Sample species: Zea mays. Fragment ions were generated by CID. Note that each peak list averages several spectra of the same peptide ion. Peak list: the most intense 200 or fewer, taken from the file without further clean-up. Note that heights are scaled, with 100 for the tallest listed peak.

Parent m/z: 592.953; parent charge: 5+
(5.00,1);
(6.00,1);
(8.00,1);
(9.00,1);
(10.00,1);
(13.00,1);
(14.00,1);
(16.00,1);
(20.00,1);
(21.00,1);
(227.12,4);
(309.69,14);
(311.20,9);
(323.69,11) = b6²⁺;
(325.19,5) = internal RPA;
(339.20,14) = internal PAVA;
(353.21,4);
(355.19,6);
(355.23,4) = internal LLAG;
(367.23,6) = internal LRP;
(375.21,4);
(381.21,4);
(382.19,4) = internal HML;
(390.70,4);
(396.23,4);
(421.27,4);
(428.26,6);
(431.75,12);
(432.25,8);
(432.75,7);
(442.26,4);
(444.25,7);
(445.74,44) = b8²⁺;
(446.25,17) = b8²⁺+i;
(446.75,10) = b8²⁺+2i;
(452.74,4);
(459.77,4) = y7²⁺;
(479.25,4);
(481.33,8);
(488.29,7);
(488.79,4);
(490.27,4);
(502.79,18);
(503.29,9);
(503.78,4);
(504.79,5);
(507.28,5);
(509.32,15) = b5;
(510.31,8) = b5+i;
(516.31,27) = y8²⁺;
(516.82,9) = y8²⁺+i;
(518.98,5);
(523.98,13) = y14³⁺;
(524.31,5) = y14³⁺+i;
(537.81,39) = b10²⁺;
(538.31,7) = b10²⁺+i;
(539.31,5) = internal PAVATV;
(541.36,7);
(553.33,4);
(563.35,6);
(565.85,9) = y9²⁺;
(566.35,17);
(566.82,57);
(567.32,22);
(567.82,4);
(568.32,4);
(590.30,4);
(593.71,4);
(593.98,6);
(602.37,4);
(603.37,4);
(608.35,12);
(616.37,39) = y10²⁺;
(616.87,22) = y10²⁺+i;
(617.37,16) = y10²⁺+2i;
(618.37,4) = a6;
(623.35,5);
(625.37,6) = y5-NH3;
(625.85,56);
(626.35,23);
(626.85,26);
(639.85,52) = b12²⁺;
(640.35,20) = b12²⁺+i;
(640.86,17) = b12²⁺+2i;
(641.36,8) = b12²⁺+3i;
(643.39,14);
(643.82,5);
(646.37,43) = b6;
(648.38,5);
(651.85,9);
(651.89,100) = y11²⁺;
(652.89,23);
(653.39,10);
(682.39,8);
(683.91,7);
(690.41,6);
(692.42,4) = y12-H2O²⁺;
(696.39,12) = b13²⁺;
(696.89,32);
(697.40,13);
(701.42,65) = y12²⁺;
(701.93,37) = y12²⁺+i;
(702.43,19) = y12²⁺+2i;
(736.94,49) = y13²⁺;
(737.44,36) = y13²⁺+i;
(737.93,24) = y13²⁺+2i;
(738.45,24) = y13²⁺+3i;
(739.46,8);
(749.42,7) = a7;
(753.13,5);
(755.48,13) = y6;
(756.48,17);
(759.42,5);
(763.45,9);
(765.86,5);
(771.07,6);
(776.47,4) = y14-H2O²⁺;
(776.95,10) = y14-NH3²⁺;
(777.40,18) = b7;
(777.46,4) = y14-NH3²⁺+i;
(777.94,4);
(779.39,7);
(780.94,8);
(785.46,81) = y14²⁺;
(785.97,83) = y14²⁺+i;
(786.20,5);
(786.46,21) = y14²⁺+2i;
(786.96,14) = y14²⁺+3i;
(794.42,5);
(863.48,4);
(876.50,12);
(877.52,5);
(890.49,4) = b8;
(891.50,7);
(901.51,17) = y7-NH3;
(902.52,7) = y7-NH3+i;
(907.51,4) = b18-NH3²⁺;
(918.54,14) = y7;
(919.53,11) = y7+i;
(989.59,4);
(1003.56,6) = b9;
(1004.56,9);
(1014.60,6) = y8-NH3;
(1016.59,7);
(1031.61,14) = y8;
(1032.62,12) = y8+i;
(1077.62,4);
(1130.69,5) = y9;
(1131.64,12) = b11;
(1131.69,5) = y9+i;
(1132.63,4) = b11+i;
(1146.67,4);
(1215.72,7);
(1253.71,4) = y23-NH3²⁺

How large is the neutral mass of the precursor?
In daltons, 2959.729, from (m/z − 1.00728) × 5.

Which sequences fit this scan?
ALRPAHMLLAGFLPAVATVLYLTLRPR (0.99)

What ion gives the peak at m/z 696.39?
What appears at m/z 696.39 is b13²⁺, namely the first 13 residues (ALRPAHMLLAGFL), charge 2+.